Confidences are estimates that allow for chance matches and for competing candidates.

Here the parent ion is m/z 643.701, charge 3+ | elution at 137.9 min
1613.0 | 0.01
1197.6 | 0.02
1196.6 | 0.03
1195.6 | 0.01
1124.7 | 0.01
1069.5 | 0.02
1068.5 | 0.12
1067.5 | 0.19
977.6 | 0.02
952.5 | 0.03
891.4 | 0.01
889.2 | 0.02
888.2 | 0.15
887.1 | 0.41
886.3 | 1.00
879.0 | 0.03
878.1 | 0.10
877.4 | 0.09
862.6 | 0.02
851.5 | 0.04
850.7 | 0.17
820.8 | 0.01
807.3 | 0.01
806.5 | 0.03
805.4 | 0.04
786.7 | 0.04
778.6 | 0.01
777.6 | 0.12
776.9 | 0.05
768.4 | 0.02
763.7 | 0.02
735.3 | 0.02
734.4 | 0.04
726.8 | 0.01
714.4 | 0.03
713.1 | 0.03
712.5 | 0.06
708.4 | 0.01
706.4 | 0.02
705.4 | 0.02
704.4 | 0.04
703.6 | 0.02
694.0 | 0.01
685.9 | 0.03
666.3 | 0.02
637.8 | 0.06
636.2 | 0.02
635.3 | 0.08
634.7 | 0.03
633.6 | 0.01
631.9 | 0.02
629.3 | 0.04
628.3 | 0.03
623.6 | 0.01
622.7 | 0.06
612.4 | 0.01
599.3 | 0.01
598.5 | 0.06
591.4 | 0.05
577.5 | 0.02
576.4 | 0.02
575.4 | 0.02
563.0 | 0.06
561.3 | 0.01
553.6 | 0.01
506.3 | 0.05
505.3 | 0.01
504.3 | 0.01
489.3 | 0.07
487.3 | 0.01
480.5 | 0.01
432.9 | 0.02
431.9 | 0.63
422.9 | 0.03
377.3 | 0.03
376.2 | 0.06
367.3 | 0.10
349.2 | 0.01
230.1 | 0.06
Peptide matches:
- (+229.16)-FEEVAFDEK(+229.16)K(+229.16) (confident, 99%)
PTMs: a TMT 6/10/11-plex tag on the N-terminus, a TMT 6/10/11-plex tag on K9 and a TMT 6/10/11-plex tag on K10
Calculated mass: 1928.0864 Da
Matched intensity: 38%
Bond coverage: 9 of 9
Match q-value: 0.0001
Protein match: Protein disulfide-isomerase (P4hb, P04785)
Protein positions: 379-388
Taxon: Rattus norvegicus
Observed mass: 1928.081 Da
Specificity: one end was not made by the enzyme
Order not fixed by the main ion series: none
Peaks accounted for: 376.2 [y(1)] | 367.3 [y(2)²⁺] | 431.9 [y(3)²⁺] | 1124.7 [y(5)] | 563.0 [y(5)²⁺] | 598.5 [y(6)²⁺] | 712.5 [y(8)²⁺] | 776.9 [y(9)²⁺] | 377.3 [b(1)] | 506.3 [b(2)] | 635.3 [b(3)] | 734.4 [b(4)] | 805.4 [b(5)] | 952.5 [b(6)] | 1067.5 [b(7)] | 1196.6 [b(8)] | 777.6 [b(9)²⁺] | 703.6 [y(8)-H2O²⁺] | 637.8 [precursor-H2O³⁺] | 636.2 [b(3) M+1] | 735.3 [b(4) M+1] | 1068.5 [b(7) M+1] | 1197.6 [b(8) M+1]

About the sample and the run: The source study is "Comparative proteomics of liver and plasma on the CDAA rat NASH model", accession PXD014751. Sample: Rattus norvegicus. Experimental condition: strain: Han Wistar (RjHan:WI); time: 12 weeks on diet; diet: CDAA and CSAA animals mixed in one TMT plex. Enzymatic digestion was performed using trypsin. Which instrument and fragmentation? Orbitrap Fusion Lumos and CID. Expect fragment mass errors of up to 0.5 m/z.